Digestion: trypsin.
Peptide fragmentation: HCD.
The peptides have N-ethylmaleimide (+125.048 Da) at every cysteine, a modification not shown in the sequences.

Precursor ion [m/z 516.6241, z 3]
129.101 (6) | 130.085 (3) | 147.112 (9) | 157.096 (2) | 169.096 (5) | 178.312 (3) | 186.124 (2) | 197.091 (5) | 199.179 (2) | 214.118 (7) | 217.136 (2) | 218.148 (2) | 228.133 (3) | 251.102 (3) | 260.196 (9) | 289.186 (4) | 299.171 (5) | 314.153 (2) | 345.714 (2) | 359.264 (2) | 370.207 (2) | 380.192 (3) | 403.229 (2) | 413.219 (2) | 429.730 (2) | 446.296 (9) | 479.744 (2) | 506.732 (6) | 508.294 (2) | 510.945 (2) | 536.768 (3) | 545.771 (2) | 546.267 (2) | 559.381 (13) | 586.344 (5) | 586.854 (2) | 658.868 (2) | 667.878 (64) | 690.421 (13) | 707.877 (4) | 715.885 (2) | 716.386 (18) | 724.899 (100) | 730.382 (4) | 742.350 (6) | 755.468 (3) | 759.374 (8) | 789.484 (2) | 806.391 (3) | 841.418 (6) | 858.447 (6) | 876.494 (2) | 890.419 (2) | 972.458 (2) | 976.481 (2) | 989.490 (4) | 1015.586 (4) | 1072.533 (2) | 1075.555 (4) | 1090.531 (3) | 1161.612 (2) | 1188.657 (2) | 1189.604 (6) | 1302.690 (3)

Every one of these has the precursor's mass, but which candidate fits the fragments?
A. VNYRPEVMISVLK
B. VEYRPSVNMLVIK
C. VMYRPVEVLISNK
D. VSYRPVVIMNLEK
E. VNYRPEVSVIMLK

Best fit: A
Match counts for b and y ions: 20 for A, 5 for B, 2 for C, 2 for D and 15 for E.

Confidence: 99%
Ions assigned: y1-H2O (129.101) | y1-NH3 (130.085) | y1 (147.112) | a2 (186.124) | b2-NH3 (197.091) | b2 (214.118) | y2 (260.196) | y6²⁺ (345.714) | y3 (359.264) | b6²⁺ (380.192) | b7²⁺ (429.730) | y4 (446.296) | y9²⁺ (508.294) | prec-NH3³⁺ (510.945) | internal-YRPE (546.267) | y5 (559.381) | y10²⁺ (586.344) | y11-H2O²⁺ (658.868) | y11²⁺ (667.878) | y6 (690.421) | y12-H2O²⁺ (715.885) | y12-NH3²⁺ (716.386) | y12²⁺ (724.899) | b6-NH3 (742.350) | b6 (759.374) | y7 (789.484) | b7-NH3 (841.418) | b7 (858.447) | b8-NH3 (972.458) | b8 (989.490) | y9 (1015.586) | a10 (1161.612) | b10 (1189.604)